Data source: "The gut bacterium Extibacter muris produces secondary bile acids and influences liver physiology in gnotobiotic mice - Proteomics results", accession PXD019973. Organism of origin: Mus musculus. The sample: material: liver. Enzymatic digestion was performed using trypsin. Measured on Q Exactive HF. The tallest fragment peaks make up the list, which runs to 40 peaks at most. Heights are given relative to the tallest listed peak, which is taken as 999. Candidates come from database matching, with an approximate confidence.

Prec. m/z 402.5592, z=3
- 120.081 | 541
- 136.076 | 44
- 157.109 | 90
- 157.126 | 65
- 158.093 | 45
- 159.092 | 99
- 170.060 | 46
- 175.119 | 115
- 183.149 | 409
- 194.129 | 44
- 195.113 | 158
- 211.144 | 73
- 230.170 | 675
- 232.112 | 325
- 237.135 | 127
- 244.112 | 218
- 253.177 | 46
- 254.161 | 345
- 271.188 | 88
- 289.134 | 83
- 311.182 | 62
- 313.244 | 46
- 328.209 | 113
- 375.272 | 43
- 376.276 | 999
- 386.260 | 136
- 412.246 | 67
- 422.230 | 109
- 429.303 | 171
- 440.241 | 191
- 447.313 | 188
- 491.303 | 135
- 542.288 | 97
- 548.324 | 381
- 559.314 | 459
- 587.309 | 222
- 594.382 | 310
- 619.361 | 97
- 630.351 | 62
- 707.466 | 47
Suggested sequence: RPWFAGDK[+229.1629] (0.99)
Mods: a TMT 6/10/11-plex tag on K8
Elemental formula: C54[13C]4H85N14[15N]O13
Mass error: +0.2 ppm
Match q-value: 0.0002
Measured neutral mass: 1204.656 Da
Stretches of unproven order: R1-P2
Fragment matches:
- 120.081 | 541 imm F
- 136.076 | 44 ?
- 157.109 | 90 ?
- 157.126 | 65 ?
- 158.093 | 45 ?
- 159.092 | 99 imm W
- 170.060 | 46 ?
- 175.119 | 115 ?
- 183.149 | 409 ?
- 194.129 | 44 ?
- 195.113 | 158 ?
- 211.144 | 73 ?
- 230.170 | 675 cleaved tag
- 232.112 | 325 ?
- 237.135 | 127 b2-NH3
- 244.112 | 218 ?
- 253.177 | 46 ?
- 254.161 | 345 b2
- 271.188 | 88 ?
- 289.134 | 83 ?
- 311.182 | 62 ?
- 313.244 | 46 ?
- 328.209 | 113 ?
- 375.272 | 43 ?
- 376.276 | 999 y1
- 386.260 | 136 ?
- 412.246 | 67 a3
- 422.230 | 109 b3-H2O
- 429.303 | 171 ?
- 440.241 | 191 b3
- 447.313 | 188 ?
- 491.303 | 135 y2
- 542.288 | 97 ?
- 548.324 | 381 y3
- 559.314 | 459 a4
- 587.309 | 222 b4
- 594.382 | 310 ?
- 619.361 | 97 y4
- 630.351 | 62 ?
- 707.466 | 47 ?